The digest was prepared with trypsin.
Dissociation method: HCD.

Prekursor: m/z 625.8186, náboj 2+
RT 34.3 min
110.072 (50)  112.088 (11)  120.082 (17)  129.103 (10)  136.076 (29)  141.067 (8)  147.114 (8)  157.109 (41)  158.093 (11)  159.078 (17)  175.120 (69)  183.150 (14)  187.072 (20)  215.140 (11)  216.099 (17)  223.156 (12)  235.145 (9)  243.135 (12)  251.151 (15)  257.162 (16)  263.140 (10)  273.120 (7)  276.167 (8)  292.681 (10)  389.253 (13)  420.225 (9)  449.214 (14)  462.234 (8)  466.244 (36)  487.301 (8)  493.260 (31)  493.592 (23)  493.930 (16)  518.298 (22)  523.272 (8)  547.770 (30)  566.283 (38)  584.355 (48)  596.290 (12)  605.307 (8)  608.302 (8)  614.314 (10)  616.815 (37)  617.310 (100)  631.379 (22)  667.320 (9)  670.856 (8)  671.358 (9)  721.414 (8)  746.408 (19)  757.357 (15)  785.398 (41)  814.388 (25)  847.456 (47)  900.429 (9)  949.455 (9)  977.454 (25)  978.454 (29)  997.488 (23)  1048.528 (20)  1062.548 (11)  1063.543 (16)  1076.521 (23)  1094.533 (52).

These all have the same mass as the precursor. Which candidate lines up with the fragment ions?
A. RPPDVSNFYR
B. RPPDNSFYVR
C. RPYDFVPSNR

Option: B; peptide: RPPDNSFYVR. The number of matched b and y ions is 8 for A, 12 for B and 5 for C.

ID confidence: 99%
Peaks accounted for: 617.310 p-NH3^2+ | 175.120 y1 | 1094.533 y9 | 785.398 y6 | 157.109 y1-H2O | 616.815 p-H2O^2+ | 466.244 b4 | 547.770 y9^2+ | 136.076 Y immonium | 978.454 b8 13C | 814.388 b7 | 977.454 b8 | 1076.521 b9 | 997.488 y8 | 1048.528 a9 | 120.082 F immonium | 257.162 y2-NH3 | 449.214 b4-NH3 | 158.093 y1-NH3 | 112.088 R-NH3 immonium | 263.140 internal YV | 949.455 a8 | 235.145 internal YV-CO | 667.320 b6 | 420.225 y3-NH3 | 671.358 y5 | 900.429 y7